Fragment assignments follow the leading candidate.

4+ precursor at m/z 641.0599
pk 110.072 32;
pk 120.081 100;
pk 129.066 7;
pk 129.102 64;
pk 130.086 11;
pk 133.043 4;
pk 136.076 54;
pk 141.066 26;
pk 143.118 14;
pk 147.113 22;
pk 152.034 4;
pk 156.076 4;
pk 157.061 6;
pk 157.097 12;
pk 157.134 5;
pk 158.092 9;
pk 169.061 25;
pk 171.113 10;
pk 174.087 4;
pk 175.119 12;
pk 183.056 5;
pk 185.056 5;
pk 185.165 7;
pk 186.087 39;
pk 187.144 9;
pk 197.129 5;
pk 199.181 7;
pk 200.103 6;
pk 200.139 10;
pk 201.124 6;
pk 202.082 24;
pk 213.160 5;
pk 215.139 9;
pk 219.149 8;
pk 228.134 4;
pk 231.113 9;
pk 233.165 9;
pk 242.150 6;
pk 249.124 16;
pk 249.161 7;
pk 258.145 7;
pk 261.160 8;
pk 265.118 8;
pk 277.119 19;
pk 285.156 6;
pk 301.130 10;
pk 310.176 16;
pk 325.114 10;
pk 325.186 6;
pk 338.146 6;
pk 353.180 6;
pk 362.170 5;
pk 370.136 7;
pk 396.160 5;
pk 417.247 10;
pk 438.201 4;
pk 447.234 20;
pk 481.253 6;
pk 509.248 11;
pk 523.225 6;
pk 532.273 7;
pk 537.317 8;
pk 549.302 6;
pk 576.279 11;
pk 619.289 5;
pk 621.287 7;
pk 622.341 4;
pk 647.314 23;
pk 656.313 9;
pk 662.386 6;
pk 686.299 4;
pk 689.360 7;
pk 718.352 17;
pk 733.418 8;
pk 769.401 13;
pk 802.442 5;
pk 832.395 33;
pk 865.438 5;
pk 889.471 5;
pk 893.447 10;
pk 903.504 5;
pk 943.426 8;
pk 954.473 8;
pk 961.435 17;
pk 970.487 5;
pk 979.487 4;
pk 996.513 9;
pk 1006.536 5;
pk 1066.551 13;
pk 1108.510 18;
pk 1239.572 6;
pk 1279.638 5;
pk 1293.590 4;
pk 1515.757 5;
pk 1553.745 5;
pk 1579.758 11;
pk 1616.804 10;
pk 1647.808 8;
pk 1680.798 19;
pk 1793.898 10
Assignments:
- y1+ +K, 147.113
- y2+ +Y, 310.176
- y3+ +H, 447.234
- y4+ +E, 576.279
- y5+ +A, 647.314
- y6+ +A, 718.352
- y7+ +N, 832.395
- y8+ +E, 961.435
- y9+ +F, 1108.510
- y11+ +GQ, 1293.590
- y13+ +FL, 1553.745
- b2+ +AN, 186.087
- y1-H2O+, 129.102
- y1-NH3+, 130.086
- y8-H2O+, 943.426
- y15-H2O++, 893.447
- b2-NH3+, 169.061
- b4-NH3+, 370.136
- a2+, 158.092
- internal-LG-CO, 143.118
- internal-LG, 171.113
- internal-NS-CO, 174.087
- internal-NL-CO, 200.139
- internal-NS, 202.082
- internal-NL, 228.134
- internal-IF-CO, 233.165
- internal-FE-CO, 249.124
- internal-IF, 261.160
- internal-FE, 277.119
- internal-NLG, 285.156
- internal-HY, 301.130
- internal-AEH, 338.146
- internal-GNSH, 396.160
- imm. H, 110.072
- imm. F, 120.081
- imm. Y, 136.076
Rank 1: ANSNLGNSHIFLGQFENAAEHYK (99%)
Molecular formula: C113H165N33O36; Calculated mass: 2560.2095 Da; Share of listed intensity explained: 59%; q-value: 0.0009; Order not fixed by the main ion series: A1-N2, S3-I10, F11-L12, G13-Q14

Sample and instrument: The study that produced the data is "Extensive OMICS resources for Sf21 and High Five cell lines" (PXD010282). The study's record names Spodoptera frugiperda and Trichoplusia ni. The peptides result from digestion with trypsin. Fragment m/z values are singly charged equivalents where a charge could be assigned, and as recorded otherwise.